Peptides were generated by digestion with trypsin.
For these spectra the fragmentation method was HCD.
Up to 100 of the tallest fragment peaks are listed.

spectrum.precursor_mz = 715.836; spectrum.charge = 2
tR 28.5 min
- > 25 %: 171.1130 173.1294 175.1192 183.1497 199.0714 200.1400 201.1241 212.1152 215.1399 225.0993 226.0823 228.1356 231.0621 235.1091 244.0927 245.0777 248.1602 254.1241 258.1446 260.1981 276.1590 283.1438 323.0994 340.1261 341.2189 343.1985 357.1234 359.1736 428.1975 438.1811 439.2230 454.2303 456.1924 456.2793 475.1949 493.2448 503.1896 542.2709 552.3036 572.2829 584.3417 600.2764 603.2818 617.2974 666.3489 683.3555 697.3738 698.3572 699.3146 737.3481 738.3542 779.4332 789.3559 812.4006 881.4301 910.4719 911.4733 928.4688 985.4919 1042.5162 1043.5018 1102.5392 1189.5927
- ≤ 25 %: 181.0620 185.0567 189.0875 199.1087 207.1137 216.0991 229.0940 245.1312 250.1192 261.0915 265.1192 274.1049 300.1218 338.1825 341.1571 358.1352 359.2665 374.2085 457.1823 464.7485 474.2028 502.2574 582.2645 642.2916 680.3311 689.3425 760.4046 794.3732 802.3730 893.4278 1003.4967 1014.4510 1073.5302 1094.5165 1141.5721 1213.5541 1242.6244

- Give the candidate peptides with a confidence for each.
  ENNYMINIYEK (very strong, 99%)

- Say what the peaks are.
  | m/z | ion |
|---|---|
| 216.0991 | a2 |
| 226.0823 | b2-H2O |
| 244.0927 | b2 |
| 258.1446 | y2-H2O |
| 276.1590 | y2 |
| 340.1261 | b3-H2O |
| 358.1352 | b3 |
| 439.2230 | y3 |
| 503.1896 | b4-H2O |
| 552.3036 | y4 |
| 666.3489 | y5 |
| 779.4332 | y6 |
| 893.4278 | y7-NH3 |
| 910.4719 | y7 |
| 1073.5302 | y8 |

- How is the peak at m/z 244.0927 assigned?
  Ion: b2. m/z: 244.0927. Corresponds to the first 2 residues (EN), charge 1+.